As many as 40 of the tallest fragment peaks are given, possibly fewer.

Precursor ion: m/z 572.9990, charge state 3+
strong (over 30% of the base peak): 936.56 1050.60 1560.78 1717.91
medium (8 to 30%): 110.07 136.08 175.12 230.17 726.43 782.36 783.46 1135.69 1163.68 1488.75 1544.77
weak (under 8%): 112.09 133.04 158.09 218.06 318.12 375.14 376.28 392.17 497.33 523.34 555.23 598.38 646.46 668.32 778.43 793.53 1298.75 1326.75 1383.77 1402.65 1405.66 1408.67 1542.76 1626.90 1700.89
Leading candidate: [TMT6plex]-PAVTQHAPYFK[TMT6plex] (90%)
Modified residues: a TMT 6/10/11-plex tag on the N-terminus and a TMT 6/10/11-plex tag on K11 | Formula: C76[13C]8H127N17[15N]2O19 | Error: -0.8 ppm | Intensity explained: 18% | Bond coverage: 6 of 10 | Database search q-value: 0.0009 | Protein: Thioredoxin-dependent peroxide reductase, mitochondrial (PRDX3, P30048) | Protein positions: 63-73 | Neutral mass: 1715.975 Da | Peptide ends: one end was not made by the enzyme | Order not fixed by the main ion series: P1-V3, H6-A7, P8-Y9
Explained peaks:
y1 376.28
y2 523.34
y4 783.46
b3 497.33
b4 598.38
b5 726.43
Imm-H 110.07
Imm-Y 136.08
whole tag 230.17

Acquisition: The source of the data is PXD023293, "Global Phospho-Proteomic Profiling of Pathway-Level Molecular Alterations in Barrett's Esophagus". Sample organism: Homo sapiens. For digestion, trypsin was used. MS/MS acquired on Q Exactive HF-X. Processing: isotope clusters collapsed and converted to charge 1; other peaks left as measured.